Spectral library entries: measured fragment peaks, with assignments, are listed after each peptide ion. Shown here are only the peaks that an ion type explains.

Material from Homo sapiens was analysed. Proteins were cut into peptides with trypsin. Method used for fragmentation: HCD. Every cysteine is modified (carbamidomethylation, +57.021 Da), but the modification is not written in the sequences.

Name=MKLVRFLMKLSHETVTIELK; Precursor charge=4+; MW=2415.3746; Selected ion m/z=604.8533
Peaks
129.103[1.000] <y1-H2O>
130.087[0.108] <y1-NH3>
147.113[0.185] <y1>
242.187[0.098] <y2-H2O>
260.144[0.214] <b2>
260.198[0.735] <y2>
371.229[0.069] <y3-H2O>
373.229[0.088] <b3>
389.242[0.073] <y3>
502.325[0.070] <y4>
535.300[0.080] <y9++>
538.641[0.114] <b13+++>
572.327[0.119] <b14+++>
600.350[0.185] <p-H2O++++>
600.600[0.270] <p-NH3++++>
600.851[0.254] <p-NH3++++ isotope>
682.062[0.098] <y17+++>
702.441[0.160] <y6>
719.755[0.766] <y18+++>
742.935[0.099] <b12++>
762.455[0.249] <y19+++>
762.789[0.396] <y19+++ isotope>
803.490[0.314] <y7>
888.549[0.070] <b7>
932.532[0.136] <y8>
949.036[0.081] <b16-H2O++>
949.536[0.179] <b16-H2O++ isotope>
958.039[0.065] <b16++>
958.538[0.097] <b16++ isotope>
1014.583[0.077] <b17++>
Match probability: 0.99

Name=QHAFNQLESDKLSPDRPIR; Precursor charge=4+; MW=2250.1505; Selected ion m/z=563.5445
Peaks
101.072[0.156] <a1>
102.056[0.156] <immonium E>
110.072[0.321] <immonium H>
120.081[0.393] <immonium F>
158.093[0.126] <y1-NH3>
175.119[0.336] <y1>
248.114[0.160] <b2-H2O>
249.099[0.440] <b2-NH3>
271.182[0.177] <y4++>
299.640[0.145] <b5++>
320.135[0.153] <b3-NH3>
354.664[0.139] <b6-H2O++>
420.738[0.167] <y7++>
428.574[0.130] <y11+++>
477.281[0.258] <y8++>
541.323[0.365] <y9++>
559.042[0.305] <p-H2O++++>
559.292[0.549] <p-NH3++++>
581.242[0.140] <b5-NH3>
598.274[0.137] <b5>
598.844[0.191] <y10++>
642.357[0.614] <y11++>
697.873[0.306] <y12-H2O++>
706.878[1.000] <y12++>
708.320[0.203] <b6-H2O>
709.306[0.261] <b6-NH3>
726.331[0.128] <b6>
763.420[0.349] <y13++>
Match probability: 0.99

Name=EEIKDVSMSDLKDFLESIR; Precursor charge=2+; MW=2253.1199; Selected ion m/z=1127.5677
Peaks
120.081[0.317] <immonium F>
175.119[0.360] <y1>
242.187[0.284] <IK internal>
259.093[0.750] <b2>
372.177[0.106] <b3>
375.235[0.209] <y3>
504.279[0.169] <y4>
597.289[0.396] <b5-H2O>
615.299[0.594] <b5>
617.364[0.091] <y5>
686.371[0.195] <a6>
696.356[0.211] <b6-H2O>
714.368[0.564] <b6>
764.431[0.576] <y6>
879.458[0.462] <y7>
941.986[0.399] <y16++>
998.526[0.378] <y17++>
1007.552[0.246] <y8>
1118.563[1.000] <p-H2O++>
1120.638[0.506] <y9>
1134.500[0.105] <b10>
1235.663[0.280] <y10>
1322.697[0.575] <y11>
1453.740[0.270] <y12>
1490.709[0.183] <b13>
1540.772[0.942] <y13>
1639.839[0.294] <y14>
1754.877[0.324] <y15>
Match probability: 0.99